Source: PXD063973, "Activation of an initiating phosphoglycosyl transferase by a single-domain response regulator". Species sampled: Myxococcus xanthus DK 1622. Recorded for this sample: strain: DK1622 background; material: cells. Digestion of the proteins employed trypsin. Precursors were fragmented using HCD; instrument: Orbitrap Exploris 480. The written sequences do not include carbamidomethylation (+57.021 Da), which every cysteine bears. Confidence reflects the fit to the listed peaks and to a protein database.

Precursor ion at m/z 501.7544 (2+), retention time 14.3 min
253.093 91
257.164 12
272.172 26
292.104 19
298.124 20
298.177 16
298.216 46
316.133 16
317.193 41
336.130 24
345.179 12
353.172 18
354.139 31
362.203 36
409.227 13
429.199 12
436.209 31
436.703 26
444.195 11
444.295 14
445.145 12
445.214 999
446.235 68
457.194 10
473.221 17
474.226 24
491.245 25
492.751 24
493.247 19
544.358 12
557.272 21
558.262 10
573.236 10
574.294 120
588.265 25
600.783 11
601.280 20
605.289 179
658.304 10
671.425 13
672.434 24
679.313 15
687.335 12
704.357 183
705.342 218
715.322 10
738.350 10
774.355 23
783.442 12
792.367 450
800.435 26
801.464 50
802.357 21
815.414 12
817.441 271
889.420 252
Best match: IPSMQEAAR (confident)
Error: -2.2 ppm | Explained intensity: 64% | Bonds covered: 6 of 8 | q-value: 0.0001 | Source protein: Transcription termination/antitermination protein NusA (nusA, Q1DAM8) | Location: 433-441 | Taxon: Myxococcus xanthus | Precursor neutral mass: 1001.494 Da
Peak annotations: y3 at 317.193, y4 at 446.235, y5 at 574.294, y6 at 705.342, y6++ at 353.172, y7 at 792.367, y8 at 889.420, y8++ at 445.214, b3 at 298.177, b5 at 557.272, y7-H2O at 774.355, y8-H2O++ at 436.209, y8-NH3++ at 436.703, precursor-H2O++ at 492.751, precursor-NH3++ at 493.247, int. PSM-H2O at 298.124, int. PSM at 316.133, int. PSMQ at 444.195, int. PSMQE at 573.236